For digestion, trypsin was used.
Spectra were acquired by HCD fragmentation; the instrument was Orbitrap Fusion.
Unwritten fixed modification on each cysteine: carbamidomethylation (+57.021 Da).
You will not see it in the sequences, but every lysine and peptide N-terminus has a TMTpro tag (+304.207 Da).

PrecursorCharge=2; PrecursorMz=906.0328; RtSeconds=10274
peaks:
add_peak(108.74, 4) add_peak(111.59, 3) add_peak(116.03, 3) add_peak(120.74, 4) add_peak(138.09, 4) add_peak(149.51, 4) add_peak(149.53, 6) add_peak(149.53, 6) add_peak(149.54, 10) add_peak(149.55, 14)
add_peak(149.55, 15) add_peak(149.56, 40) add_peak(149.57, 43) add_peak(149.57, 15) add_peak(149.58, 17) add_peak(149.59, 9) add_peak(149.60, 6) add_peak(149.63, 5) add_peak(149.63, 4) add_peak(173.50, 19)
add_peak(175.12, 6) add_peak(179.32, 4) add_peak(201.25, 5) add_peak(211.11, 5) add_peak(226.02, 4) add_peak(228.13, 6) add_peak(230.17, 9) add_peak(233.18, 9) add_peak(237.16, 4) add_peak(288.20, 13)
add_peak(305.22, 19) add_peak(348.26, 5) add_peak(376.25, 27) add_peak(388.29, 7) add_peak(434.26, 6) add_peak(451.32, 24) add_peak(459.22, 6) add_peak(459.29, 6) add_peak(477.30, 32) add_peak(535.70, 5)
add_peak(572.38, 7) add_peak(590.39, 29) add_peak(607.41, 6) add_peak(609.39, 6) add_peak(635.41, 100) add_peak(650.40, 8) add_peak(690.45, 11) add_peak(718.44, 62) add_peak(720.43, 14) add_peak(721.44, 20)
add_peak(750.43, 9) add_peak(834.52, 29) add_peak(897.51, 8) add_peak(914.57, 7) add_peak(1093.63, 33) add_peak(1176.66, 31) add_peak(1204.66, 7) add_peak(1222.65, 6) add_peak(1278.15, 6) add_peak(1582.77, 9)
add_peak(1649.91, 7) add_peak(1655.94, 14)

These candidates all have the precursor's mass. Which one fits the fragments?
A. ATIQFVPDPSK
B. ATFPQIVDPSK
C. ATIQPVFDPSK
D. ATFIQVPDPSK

Answer: C
b and y ions that find a matching peak: 9 for A, 6 for B, 11 for C and 6 for D.

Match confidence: 99%
Annotated peaks:
y(1) 451.32
y(3) 635.41
y(4) 750.43
y(5) 897.51
y(7) 1093.63
b(1) 376.25
b(2) 477.30
b(3) 590.39
b(4) 718.44
b(6) 914.57
b(8) 1176.66
y(8)-17 1204.66
b(2)-18 459.29
b(3)-18 572.38
a(1) 348.26
a(4) 690.45
int PVFD 459.22
tag ion 305.22